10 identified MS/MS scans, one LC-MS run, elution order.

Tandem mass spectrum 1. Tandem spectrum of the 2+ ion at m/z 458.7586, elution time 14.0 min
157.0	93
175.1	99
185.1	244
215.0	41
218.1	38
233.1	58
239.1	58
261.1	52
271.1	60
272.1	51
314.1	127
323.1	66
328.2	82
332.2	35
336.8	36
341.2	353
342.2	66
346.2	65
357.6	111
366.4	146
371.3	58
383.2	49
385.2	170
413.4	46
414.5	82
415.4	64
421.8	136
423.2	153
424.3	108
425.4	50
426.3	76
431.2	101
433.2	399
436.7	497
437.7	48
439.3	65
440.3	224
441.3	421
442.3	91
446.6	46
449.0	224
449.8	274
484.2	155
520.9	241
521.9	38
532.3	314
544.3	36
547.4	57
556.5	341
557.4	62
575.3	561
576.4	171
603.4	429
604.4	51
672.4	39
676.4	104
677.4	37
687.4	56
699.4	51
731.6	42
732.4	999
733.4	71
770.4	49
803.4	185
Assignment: IAEAVSQAK (confidence 99%)
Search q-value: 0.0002
Stretches of unproven order: none
What each peak is: 218.1 [y2] | 346.2 [y3] | 433.2 [y4] | 532.3 [y5] | 603.4 [y6] | 732.4 [y7] | 803.4 [y8] | 185.1 [b2] | 314.1 [b3] | 385.2 [b4] | 484.2 [b5] | 699.4 [b7] | 770.4 [b8] | 328.2 [y3-H2O] | 157.0 [a2] | 449.8 [precursor-H2O(2+)] | 604.4 [y6 13C] | 733.4 [y7 13C]

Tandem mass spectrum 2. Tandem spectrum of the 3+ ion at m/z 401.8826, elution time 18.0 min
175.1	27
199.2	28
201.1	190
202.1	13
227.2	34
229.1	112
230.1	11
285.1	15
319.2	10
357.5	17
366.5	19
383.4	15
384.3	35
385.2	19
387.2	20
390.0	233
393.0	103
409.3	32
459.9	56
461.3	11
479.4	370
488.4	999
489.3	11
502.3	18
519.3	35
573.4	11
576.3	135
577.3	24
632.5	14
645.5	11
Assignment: DLGTGKEQSIR (confidence 98%)
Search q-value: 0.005
Stretches of unproven order: D1-L2, G5-I10
What each peak is: 175.1 [y1] | 409.3 [y7(2+)] | 459.9 [y8(2+)] | 488.4 [y9(2+)] | 229.1 [b2] | 479.4 [y9-H2O(2+)] | 201.1 [a2]

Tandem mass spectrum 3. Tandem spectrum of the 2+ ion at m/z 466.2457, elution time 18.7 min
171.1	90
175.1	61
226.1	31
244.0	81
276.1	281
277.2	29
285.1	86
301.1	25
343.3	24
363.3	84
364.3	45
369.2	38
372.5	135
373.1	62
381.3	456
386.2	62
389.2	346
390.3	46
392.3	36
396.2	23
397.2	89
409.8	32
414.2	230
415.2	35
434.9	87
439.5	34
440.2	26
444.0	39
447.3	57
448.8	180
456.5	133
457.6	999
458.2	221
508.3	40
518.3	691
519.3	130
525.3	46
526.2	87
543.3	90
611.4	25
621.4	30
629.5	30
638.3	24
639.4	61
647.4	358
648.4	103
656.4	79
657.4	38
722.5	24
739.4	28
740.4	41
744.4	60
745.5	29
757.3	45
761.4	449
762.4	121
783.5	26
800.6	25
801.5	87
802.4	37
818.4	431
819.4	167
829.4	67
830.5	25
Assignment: LGNEEITR (confidence 99%)
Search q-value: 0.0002
Stretches of unproven order: none
What each peak is: 175.1 [y1] | 276.1 [y2] | 389.2 [y3] | 518.3 [y4] | 647.4 [y5] | 761.4 [y6] | 381.3 [y6(2+)] | 818.4 [y7] | 171.1 [b2] | 285.1 [b3] | 414.2 [b4] | 543.3 [b5] | 656.4 [b6] | 757.3 [b7] | 744.4 [y6-NH3] | 801.5 [y7-NH3] | 396.2 [b4-H2O] | 397.2 [b4-NH3] | 525.3 [b5-H2O] | 526.2 [b5-NH3] | 638.3 [b6-H2O] | 639.4 [b6-NH3] | 739.4 [b7-H2O] | 740.4 [b7-NH3] | 386.2 [a4] | 457.6 [precursor-H2O(2+)] | 458.2 [precursor-NH3(2+)] | 390.3 [y3 13C] | 415.2 [b4 13C] | 519.3 [y4 13C] | 648.4 [y5 13C] | 657.4 [b6 13C] | 745.5 [y6-NH3 13C] | 762.4 [y6 13C] | 802.4 [y7-NH3 13C] | 819.4 [y7 13C]

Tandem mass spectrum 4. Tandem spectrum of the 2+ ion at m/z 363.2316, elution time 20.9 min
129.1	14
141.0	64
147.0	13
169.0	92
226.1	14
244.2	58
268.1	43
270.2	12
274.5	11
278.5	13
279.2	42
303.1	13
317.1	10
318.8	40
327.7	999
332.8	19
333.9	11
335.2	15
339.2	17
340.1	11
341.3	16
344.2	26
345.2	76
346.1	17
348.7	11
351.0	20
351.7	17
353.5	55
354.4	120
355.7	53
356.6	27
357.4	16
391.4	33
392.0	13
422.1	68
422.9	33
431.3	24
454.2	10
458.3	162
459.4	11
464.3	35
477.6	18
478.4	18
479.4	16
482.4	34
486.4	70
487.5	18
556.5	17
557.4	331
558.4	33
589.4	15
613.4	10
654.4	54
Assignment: APVTIPK (confidence 99%)
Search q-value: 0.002
Stretches of unproven order: T4-I5, P6-K7
What each peak is: 244.2 [y2] | 458.3 [y4] | 557.4 [y5] | 279.2 [y5(2+)] | 654.4 [y6] | 327.7 [y6(2+)] | 169.0 [b2] | 268.1 [b3] | 482.4 [b5] | 464.3 [b5-H2O] | 141.0 [a2] | 354.4 [precursor-H2O(2+)] | 459.4 [y4 13C] | 558.4 [y5 13C]

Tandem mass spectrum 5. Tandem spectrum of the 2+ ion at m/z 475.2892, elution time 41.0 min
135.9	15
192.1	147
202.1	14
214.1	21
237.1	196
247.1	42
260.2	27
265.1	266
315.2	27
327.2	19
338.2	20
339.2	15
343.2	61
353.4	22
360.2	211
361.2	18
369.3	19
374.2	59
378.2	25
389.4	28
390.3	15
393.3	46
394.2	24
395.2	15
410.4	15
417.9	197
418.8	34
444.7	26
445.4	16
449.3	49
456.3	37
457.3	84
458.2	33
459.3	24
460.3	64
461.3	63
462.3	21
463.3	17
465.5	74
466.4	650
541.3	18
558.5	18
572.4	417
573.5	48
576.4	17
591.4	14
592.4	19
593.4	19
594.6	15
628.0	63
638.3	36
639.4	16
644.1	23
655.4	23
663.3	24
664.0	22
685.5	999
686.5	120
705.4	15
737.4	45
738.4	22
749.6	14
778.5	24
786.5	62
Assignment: YTIVVNLK (confidence 99%)
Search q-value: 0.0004
Stretches of unproven order: Y1-T2, L7-K8
What each peak is: 260.2 [y2] | 374.2 [y3] | 572.4 [y5] | 685.5 [y6] | 343.2 [y6(2+)] | 265.1 [b2] | 378.2 [b3] | 456.3 [y4-NH3] | 247.1 [b2-H2O] | 360.2 [b3-H2O] | 237.1 [a2] | 449.3 [a4] | 466.4 [precursor-H2O(2+)] | 361.2 [b3-H2O 13C] | 573.5 [y5 13C] | 686.5 [y6 13C]

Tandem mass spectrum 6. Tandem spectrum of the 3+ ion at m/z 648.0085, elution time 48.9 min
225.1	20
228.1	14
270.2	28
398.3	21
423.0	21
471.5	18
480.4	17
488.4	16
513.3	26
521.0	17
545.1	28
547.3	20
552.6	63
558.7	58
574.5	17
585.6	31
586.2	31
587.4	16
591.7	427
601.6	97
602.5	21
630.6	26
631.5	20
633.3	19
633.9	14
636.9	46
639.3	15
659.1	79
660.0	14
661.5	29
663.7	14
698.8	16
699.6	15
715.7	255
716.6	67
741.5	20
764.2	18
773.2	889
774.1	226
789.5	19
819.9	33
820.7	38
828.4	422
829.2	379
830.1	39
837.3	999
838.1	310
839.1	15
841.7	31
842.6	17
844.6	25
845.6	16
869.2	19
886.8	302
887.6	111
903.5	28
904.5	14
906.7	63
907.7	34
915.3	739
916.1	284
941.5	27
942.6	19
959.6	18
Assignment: LGVQDLDIEDEQVVNKK (confidence 99%)
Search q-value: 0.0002
Stretches of unproven order: E9-D10, E11-K17
What each peak is: 844.6 [y7] | 423.0 [y7(2+)] | 545.1 [y9(2+)] | 601.6 [y10(2+)] | 659.1 [y11(2+)] | 715.7 [y12(2+)] | 773.2 [y13(2+)] | 837.3 [y14(2+)] | 886.8 [y15(2+)] | 591.7 [y15(3+)] | 915.3 [y16(2+)] | 270.2 [b3] | 398.3 [b4] | 513.3 [b5] | 941.5 [y8-H2O] | 845.6 [y7 13C] | 942.6 [y8-H2O 13C]

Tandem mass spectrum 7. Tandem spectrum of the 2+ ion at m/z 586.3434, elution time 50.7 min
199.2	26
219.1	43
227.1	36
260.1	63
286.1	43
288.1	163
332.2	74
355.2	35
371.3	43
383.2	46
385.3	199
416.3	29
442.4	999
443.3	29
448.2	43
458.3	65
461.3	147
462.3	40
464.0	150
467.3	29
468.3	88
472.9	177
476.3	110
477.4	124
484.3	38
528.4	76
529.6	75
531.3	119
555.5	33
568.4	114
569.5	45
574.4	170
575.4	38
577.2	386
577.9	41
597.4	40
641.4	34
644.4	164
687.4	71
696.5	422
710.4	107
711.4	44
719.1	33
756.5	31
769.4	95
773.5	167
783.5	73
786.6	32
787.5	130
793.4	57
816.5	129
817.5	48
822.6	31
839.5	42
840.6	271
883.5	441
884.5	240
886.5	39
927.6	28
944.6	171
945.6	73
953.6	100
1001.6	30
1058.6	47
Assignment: AFLGSPTIPLR (confidence 98%)
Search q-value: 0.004
Stretches of unproven order: A1-F2, P6-I8, L10-R11
What each peak is: 288.1 [y2] | 385.3 [y3] | 696.5 [y6] | 783.5 [y7] | 840.6 [y8] | 953.6 [y9] | 477.4 [y9(2+)] | 219.1 [b2] | 332.2 [b3] | 476.3 [b5] | 787.5 [b8] | 884.5 [b9] | 822.6 [y8-H2O] | 468.3 [y9-H2O(2+)] | 371.3 [b4-H2O] | 458.3 [b5-H2O] | 769.4 [b8-H2O] | 577.2 [precursor-H2O(2+)]

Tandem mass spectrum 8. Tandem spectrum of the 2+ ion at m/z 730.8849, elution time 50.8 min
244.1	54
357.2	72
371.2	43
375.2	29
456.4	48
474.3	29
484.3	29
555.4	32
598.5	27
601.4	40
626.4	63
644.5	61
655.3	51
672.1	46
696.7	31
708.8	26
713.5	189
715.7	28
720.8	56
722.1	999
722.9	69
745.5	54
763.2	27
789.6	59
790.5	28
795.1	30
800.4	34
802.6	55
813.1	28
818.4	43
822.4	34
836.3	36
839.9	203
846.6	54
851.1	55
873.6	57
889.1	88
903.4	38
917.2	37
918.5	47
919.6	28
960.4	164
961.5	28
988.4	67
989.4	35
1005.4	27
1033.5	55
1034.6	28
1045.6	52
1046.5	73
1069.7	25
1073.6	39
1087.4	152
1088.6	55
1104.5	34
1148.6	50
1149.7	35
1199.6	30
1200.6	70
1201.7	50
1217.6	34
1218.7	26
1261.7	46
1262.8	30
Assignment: QALDDEYAVVIPK (confidence 99%)
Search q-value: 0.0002
Stretches of unproven order: Q1-A2, P12-K13
What each peak is: 244.1 [y2] | 357.2 [y3] | 456.4 [y4] | 555.4 [y5] | 626.4 [y6] | 789.6 [y7] | 918.5 [y8] | 1033.5 [y9] | 1148.6 [y10] | 1261.7 [y11] | 1005.4 [b9] | 1104.5 [b10] | 1217.6 [b11] | 655.3 [b6-NH3] | 988.4 [b9-NH3] | 1087.4 [b10-NH3] | 1199.6 [b11-H2O] | 1200.6 [b11-NH3] | 722.1 [precursor-H2O(2+)] | 790.5 [y7 13C] | 919.6 [y8 13C] | 989.4 [b9-NH3 13C] | 1034.6 [y9 13C] | 1088.6 [b10-NH3 13C] | 1149.7 [y10 13C] | 1201.7 [b11-NH3 13C] | 1218.7 [b11 13C] | 1262.8 [y11 13C]

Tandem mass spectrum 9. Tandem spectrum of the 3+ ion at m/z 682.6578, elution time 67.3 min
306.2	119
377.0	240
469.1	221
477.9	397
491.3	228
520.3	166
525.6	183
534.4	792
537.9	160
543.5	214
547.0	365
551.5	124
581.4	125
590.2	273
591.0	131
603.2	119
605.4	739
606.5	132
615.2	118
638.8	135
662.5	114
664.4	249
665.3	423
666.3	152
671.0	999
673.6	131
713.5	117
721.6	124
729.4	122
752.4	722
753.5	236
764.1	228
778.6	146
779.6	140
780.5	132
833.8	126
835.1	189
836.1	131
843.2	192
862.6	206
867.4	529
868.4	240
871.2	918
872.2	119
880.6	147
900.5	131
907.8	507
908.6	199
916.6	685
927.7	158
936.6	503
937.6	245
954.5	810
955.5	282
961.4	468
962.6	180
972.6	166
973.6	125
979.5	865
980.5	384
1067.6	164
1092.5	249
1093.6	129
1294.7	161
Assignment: LTFGTTSDGVLSDFNNAMR (confidence 99%)
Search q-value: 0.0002
Stretches of unproven order: L1-T2, G4-T5, S7-G9, N16-A17
What each peak is: 306.2 [y2] | 491.3 [y4] | 605.4 [y5] | 752.4 [y6] | 377.0 [y6(2+)] | 867.4 [y7] | 954.5 [y8] | 477.9 [y8(2+)] | 1067.6 [y9] | 534.4 [y9(2+)] | 713.5 [y13(2+)] | 764.1 [y14(2+)] | 843.2 [y16(2+)] | 916.6 [y17(2+)] | 520.3 [b5] | 880.6 [b9] | 979.5 [b10] | 1092.5 [b11] | 547.0 [b11(2+)] | 1294.7 [b13] | 721.6 [b14(2+)] | 778.6 [b15(2+)] | 871.2 [b17(2+)] | 936.6 [b18(2+)] | 537.9 [b11-H2O(2+)] | 581.4 [b12-H2O(2+)] | 927.7 [b18-H2O(2+)] | 606.5 [y5 13C] | 753.5 [y6 13C] | 868.4 [y7 13C] | 955.5 [y8 13C] | 980.5 [b10 13C] | 1093.6 [b11 13C]

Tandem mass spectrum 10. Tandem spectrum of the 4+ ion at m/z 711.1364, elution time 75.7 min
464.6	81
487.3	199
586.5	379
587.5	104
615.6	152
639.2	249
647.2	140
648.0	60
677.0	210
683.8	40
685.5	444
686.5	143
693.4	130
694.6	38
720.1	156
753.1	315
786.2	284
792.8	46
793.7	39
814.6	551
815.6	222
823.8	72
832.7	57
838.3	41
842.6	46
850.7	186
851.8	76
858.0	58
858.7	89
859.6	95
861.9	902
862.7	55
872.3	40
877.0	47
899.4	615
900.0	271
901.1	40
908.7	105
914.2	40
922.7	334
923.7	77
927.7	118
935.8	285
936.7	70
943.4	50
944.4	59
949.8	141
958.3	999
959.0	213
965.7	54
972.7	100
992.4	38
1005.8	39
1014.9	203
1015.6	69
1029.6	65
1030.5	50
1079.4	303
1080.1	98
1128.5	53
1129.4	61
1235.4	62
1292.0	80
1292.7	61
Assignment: VNVNFADVLGIDEAKEEAIEVVNLLK (confidence 99%)
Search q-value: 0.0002
Stretches of unproven order: V1-V8, D12-E16, L25-K26
What each peak is: 487.3 [y4] | 586.5 [y5] | 685.5 [y6] | 814.6 [y7] | 927.7 [y8] | 464.6 [y8(2+)] | 850.7 [y15(2+)] | 935.8 [y17(2+)] | 992.4 [y18(2+)] | 859.6 [b8] | 972.7 [b9] | 1029.6 [b10] | 858.0 [b16(2+)] | 922.7 [b17(2+)] | 958.3 [b18(2+)] | 1014.9 [b19(2+)] | 1079.4 [b20(2+)] | 1235.4 [b23(2+)] | 1292.0 [b24(2+)] | 587.5 [y5 13C] | 686.5 [y6 13C] | 815.6 [y7 13C] | 1030.5 [b10 13C]

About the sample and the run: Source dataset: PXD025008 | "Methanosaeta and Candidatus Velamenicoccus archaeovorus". Recorded for this sample: run type: fraction series; organism: Methanosaeta and Candidatus Velamenicoccus archaeovorus (enrichment culture); material: cells; medium: methanogenic medium with limonene as carbon source; extract: 10 000 S pellet (10kS cells); fraction: gel slice 02. Digest: trypsin. Data were collected with CID fragmentation on LTQ Orbitrap Velos. Expect fragment mass errors of up to 0.5 m/z.